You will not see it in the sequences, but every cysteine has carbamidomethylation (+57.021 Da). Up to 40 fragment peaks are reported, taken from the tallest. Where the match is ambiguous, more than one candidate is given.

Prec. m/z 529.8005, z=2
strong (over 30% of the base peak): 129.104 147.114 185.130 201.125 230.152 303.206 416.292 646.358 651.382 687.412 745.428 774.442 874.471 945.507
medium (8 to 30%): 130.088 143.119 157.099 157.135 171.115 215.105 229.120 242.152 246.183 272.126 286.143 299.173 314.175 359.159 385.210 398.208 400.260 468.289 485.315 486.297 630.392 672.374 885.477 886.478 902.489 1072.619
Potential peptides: {"[+43.0058]-LQSGVDIGVK": 0.99}
PTMs: carbamylation on the N-terminus; Calculated mass: 1057.5768 Da; Precursor mass error: +9.1 ppm; Protein: Calponin-2 (CNN2, Q99439); Residues: 136-145; Taxon: Homo sapiens; Observed mass: 1057.586 Da
Interpreted peaks: 147.11 (y1), 246.18 (y2), 303.21 (y3), 416.29 (y4), 630.39 (y6), 687.41 (y7), 774.44 (y8), 157.10 (b1), 130.09 (y1-NH3), 885.48 (y9-NH3), 129.10 (a1), 143.12 (internal IG-CO), 171.12 (internal IG), 201.13 (internal DI-CO), 215.11 (internal VD), 229.12 (internal DI), 272.13 (internal GVD), 286.14 (internal DIG), 359.16 (internal SGVD), 385.21 (internal GVDI)

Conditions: Sample organism: Homo sapiens. Which fragmentation method? HCD.